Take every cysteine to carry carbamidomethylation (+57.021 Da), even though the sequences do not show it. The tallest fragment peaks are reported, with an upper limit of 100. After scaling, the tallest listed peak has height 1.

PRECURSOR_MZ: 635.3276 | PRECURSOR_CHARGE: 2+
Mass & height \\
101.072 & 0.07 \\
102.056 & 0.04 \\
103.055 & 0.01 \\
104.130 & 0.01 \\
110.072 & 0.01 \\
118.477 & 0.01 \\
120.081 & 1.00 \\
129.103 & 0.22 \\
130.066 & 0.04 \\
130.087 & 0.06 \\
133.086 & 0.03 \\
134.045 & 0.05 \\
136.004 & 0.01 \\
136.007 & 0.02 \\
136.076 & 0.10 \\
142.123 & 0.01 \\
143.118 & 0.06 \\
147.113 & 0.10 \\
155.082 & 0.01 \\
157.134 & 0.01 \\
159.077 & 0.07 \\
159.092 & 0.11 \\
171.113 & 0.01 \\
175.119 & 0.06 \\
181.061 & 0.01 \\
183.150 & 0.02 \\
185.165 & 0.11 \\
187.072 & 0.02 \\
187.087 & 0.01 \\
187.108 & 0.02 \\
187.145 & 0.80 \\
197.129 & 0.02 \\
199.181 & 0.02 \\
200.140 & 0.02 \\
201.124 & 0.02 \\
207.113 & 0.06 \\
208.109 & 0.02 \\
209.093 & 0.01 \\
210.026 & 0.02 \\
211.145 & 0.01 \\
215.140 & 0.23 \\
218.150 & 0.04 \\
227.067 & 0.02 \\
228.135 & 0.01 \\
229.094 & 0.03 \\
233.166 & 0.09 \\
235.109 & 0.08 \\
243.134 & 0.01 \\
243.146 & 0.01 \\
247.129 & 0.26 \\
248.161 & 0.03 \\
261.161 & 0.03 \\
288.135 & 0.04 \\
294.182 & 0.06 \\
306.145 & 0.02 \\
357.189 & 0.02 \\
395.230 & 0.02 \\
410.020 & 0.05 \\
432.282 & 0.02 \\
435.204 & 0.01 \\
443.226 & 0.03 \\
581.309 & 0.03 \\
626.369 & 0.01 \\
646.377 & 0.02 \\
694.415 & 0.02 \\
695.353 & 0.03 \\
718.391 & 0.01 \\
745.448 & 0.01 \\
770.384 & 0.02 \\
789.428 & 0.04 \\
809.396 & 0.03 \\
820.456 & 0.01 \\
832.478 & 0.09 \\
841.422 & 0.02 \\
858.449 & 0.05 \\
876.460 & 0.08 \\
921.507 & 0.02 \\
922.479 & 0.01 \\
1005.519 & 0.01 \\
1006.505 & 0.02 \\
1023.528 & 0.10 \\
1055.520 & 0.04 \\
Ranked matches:
  TLNNKFASFID, 99%
Mods: none; Chemical formula: C58H88N14O18; Share of listed intensity explained: 63%; Measured neutral mass: 1268.641 Da; Cleavage: one end was not made by the enzyme; Order not fixed by the main ion series: T1-L2, K5-F6
Ion assignments: imm(F) = 120.081; y1 = 134.045; internal AS = 159.077; a2 = 187.145; b2-H2O = 197.129; internal LN-CO = 200.140; internal SF-CO = 207.113; b2 = 215.140; internal LN = 228.135; internal NN = 229.094; internal FI-CO = 233.166; internal SF = 235.109; internal NK = 243.146; y2 = 247.129; internal FI = 261.161; internal FAS-H2O = 288.135; internal FAS = 306.145; internal NNK = 357.189; b4 = 443.226; b6 = 718.391; b7 = 789.428; b8-H2O = 858.449; b8 = 876.460; b9-H2O = 1005.519; b9-NH3 = 1006.505; b9 = 1023.528; y9 = 1055.520

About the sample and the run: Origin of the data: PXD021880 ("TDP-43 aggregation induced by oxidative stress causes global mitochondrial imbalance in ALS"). Biological source: Mus musculus. Proteolysis: trypsin. Which instrument? Q Exactive HF. Note that fragments of known charge are reported as if singly charged.